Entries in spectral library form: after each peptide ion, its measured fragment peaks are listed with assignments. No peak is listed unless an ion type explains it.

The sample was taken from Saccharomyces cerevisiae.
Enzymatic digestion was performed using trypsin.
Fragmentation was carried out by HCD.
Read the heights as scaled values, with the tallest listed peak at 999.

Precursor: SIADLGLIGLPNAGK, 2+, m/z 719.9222
	(129.103 353) = y1-H2O
	(147.114 243) = y1
	(173.129 604) = a2
	(201.124 593) = b2
	(275.174 122) = y3
	(283.144 536) = int(PNA)
	(340.163 111) = int(PNAG)
	(387.190 262) = b4
	(486.268 999) = y5
	(599.358 112) = y6
	(656.376 361) = y7
	(769.465 384) = y8
	(939.573 326) = y10
Assignment confidence: very strong